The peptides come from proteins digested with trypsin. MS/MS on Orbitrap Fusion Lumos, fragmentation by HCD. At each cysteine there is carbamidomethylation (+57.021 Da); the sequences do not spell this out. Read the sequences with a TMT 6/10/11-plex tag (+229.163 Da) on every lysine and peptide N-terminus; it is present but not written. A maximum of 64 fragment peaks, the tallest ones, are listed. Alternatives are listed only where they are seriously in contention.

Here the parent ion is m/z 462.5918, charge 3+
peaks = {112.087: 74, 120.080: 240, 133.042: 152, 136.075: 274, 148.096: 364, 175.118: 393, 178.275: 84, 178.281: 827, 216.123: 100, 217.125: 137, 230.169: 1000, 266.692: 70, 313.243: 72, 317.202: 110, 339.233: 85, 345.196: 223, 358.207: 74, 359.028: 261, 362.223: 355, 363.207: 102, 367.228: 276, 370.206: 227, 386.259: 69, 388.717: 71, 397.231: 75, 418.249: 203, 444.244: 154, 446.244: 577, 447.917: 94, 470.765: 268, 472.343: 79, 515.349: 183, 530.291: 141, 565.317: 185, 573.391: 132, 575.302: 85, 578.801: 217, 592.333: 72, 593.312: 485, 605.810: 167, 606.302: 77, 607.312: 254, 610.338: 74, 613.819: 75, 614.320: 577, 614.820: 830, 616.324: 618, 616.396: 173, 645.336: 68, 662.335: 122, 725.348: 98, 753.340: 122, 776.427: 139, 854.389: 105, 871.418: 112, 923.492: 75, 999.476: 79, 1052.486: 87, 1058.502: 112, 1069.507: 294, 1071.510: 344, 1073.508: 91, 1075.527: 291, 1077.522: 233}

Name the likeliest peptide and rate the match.
SEFCTKR (99%)

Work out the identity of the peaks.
{"175.118": "y1", "266.692": "y2 2+", "397.231": "y4 2+", "470.765": "y5 2+", "317.202": "b1", "446.244": "b2", "593.312": "b3", "753.340": "b4", "854.389": "b5", "515.349": "y2-NH3", "616.396": "y3-NH3", "776.427": "y4-NH3", "388.717": "y4-NH3 2+", "923.492": "y5-NH3", "575.302": "b3-H2O", "418.249": "a2", "565.317": "a3", "725.348": "a4", "112.087": "immonium R-NH3", "120.080": "immonium F", "133.042": "immonium C(cam)", "230.169": "intact tag"}

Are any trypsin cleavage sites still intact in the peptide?
The number of missed sites is 1: after K6.

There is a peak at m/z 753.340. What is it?
The ion observed at m/z 753.340 is b4. It represents the first 4 residues (SEFC), charge 1+.